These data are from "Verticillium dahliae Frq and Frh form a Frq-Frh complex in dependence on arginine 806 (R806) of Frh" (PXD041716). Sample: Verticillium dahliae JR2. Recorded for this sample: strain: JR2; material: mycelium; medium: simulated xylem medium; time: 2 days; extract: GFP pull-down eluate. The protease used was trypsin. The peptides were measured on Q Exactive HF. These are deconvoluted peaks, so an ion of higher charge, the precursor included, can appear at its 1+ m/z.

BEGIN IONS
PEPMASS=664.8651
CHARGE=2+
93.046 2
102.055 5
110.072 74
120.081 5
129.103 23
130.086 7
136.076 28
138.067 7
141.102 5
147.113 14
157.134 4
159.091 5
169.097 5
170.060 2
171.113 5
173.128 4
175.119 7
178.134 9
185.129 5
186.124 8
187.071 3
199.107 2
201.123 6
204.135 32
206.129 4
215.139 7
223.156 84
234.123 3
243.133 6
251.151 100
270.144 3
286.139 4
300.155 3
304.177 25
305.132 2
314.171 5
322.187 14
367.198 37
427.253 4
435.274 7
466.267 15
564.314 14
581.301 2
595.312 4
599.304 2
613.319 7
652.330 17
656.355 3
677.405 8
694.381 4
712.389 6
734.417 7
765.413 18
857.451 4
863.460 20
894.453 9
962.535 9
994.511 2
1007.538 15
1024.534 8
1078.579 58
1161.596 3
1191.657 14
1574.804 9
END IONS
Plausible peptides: {"HLALEIGEVYGK": 0.99}
Elemental formula: C61H97N15O18; Calculated mass: 1327.7136 Da; Cleavages seen: 11 of 11; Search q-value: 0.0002; Stretches of unproven order: none
Peak annotations: Imm-E = 102.055, Imm-H = 110.072, y1-H2O+ = 129.103, y1-NH3+ = 130.086, Imm-Y = 136.076, y1+ = 147.113, internal-LA-CO = 157.134, internal-IG = 171.113, internal-LA = 185.129, y2-H2O+ = 186.124, internal-GE = 187.071, y2+ = 204.135, internal-LE-CO = 215.139, a2+ = 223.156, internal-LE = 243.133, b2+ = 251.151, internal-GEV = 286.139, internal-EIG = 300.155, b3-H2O+ = 304.177, internal-ALE = 314.171, b3+ = 322.187, y3+ = 367.198, internal-LALE = 427.253, b4+ = 435.274, y4+ = 466.267, b5+ = 564.314, y5+ = 595.312, y6+ = 652.330, precursor-NH3++ = 656.355, b6+ = 677.405, b7+ = 734.417, y7+ = 765.413, b8+ = 863.460, y8+ = 894.453, b9+ = 962.535, y9+ = 1007.538, y10+ = 1078.579, y11+ = 1191.657